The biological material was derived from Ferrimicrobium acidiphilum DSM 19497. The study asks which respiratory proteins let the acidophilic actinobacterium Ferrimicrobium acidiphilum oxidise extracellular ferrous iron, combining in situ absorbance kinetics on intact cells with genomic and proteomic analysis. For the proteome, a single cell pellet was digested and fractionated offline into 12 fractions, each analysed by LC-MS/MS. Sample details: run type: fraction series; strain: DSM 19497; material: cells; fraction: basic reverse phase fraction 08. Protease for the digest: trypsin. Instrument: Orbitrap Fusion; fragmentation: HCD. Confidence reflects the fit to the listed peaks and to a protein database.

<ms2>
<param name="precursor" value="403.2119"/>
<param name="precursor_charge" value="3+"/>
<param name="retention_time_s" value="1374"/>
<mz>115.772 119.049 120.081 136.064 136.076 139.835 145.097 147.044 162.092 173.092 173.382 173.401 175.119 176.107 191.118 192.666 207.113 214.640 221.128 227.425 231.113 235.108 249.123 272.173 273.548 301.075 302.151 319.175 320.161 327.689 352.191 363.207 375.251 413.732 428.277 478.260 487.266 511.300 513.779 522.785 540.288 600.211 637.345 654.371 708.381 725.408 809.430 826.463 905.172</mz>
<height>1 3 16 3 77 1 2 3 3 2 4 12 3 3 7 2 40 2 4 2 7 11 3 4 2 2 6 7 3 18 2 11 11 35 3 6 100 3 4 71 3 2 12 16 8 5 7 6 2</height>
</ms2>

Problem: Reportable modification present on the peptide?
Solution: No, nothing to report.

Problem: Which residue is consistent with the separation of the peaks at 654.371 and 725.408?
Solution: The difference is 71.037, which corresponds to alanine (A), residue mass 71.037.

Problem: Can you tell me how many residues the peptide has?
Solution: 10 residues.

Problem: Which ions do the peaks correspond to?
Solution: 175.119 y1, 272.173 y2, 428.277 y3, 214.640 y3^2+, 654.371 y5, 327.689 y5^2+, 725.408 y6, 363.207 y6^2+, 826.463 y7, 413.732 y7^2+, 487.266 y8^2+, 522.785 y9^2+, 235.108 b2, 540.288 y4-NH3, 637.345 y5-NH3, 319.175 y5-NH3^2+, 708.381 y6-NH3, 809.430 y7-NH3, 478.260 y8-H2O^2+, 513.779 y9-H2O^2+, 207.113 a2, 145.097 internal-TA-CO, 173.092 internal-TA, 221.128 internal-FT-CO, 231.113 internal-FT-H2O, 249.123 internal-FT, 302.151 internal-AFT-H2O, 320.161 internal-AFT, 120.081 Imm-F, 136.076 Imm-Y

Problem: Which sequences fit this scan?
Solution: YAFTAPERPR
Confidence in the match: near certain, 99%

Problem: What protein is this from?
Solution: Tyrosine-protein phosphatase (iphP3, A0A0D8FRM9), residues 244 to 253.

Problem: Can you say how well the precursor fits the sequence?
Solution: From the calculated m/z, 403.2121, an error of -0.6 ppm follows.

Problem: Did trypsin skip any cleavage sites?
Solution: No, none.

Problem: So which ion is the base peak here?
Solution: m/z 487.266 is y8^2+: the last 8 residues (FTAPERPR), charge 2+.